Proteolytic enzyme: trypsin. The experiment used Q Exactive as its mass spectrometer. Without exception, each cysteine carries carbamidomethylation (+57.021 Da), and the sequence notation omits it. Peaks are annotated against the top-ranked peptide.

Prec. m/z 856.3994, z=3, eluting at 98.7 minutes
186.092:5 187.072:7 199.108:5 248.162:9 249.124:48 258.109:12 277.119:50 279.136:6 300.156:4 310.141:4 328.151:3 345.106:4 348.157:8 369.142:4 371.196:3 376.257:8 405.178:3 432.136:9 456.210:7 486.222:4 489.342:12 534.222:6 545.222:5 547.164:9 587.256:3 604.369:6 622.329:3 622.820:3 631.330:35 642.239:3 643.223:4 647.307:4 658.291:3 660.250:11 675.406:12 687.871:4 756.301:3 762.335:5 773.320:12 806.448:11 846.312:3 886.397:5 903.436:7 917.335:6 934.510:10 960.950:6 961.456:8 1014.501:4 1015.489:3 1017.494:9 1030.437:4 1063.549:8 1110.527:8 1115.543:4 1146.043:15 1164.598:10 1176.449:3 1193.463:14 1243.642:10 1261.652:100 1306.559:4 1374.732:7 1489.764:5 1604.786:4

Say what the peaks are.
y2 +TK = 248.16 | y3 +K = 376.26 | y4 +L = 489.34 | y5 +D = 604.37 | y6 +A = 675.41 | y7 +M = 806.45 | y8 +Q = 934.51 | y9 +E = 1063.55 | y10 +T = 1164.60 | y11 +P = 1261.65 | y11^2+ = 631.33 | y12 +I = 1374.73 | y12^2+ = 687.87 | y13 +D = 1489.76 | y14 +D = 1604.79 | y16^2+ +SN = 903.44 | y17^2+ +D = 960.95 | y18^2+ +L = 1017.49 | y20^2+ +GE = 1110.53 | y21^2+ +A = 1146.04 | b2 +FE = 277.12 | b3 +A = 348.16 | b4 +G = 405.18 | b5 +E = 534.22 | b6 +L = 647.31 | b7 +D = 762.34 | b11 = 1193.46 | b12 +I = 1306.56 | y11-H2O = 1243.64 | y11-H2O^2+ = 622.33 | y11-NH3^2+ = 622.82 | a2 = 249.12 | int. GE = 187.07 | int. PT = 199.11 | int. EQ = 258.11 | int. GEL = 300.16 | int. PTE-H2O = 310.14 | int. PTE = 328.15 | int. NDD = 345.11 | int. AGEL = 371.20 | int. DSND = 432.14 | int. PTEQ = 456.21 | int. PTEQM = 587.26 | int. PTEQMA = 658.29 | y17^2+ isotope = 961.46

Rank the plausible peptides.
FEAGELDSNDDIPTEQMADLKTK (very strong, 99%)

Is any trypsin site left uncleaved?
1 altogether: after K21.